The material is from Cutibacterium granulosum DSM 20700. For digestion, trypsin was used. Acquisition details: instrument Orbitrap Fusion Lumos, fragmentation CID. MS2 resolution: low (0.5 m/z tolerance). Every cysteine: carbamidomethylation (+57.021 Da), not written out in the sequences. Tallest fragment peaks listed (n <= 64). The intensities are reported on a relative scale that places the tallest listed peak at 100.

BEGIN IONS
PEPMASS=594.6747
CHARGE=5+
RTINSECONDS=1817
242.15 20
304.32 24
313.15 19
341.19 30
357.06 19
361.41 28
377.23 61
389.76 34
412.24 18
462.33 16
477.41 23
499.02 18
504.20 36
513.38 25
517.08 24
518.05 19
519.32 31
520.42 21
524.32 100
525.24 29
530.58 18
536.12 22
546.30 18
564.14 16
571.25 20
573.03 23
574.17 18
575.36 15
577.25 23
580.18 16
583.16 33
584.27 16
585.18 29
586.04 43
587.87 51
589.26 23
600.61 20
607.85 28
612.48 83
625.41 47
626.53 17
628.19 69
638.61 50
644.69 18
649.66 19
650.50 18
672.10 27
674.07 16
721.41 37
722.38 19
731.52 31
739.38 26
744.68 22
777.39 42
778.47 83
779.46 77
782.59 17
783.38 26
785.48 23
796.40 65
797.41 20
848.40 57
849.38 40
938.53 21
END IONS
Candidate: M[+15.9949]KQGIHPDYHETTVVCTCGNTFTTR, 0.99
PTMs: oxidation on M1; Molecular formula: C124H193N37O42S3; Calculated mass: 2968.3266 Da; Intensity explained: 29%; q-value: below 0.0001; Precursor neutral mass: 2968.337 Da
Annotation:
377.23,y_3
524.32,y_4
625.41,y_5
739.38,y_6
796.40,y_7
462.33,b_8^2+
612.48,b_10^2+
519.32,b_13^3+
638.61,b_16^3+
721.41,y_18^3+ or y_6-H2O
525.24,y_4 isotope
626.53,y_5 isotope
797.41,y_7 isotope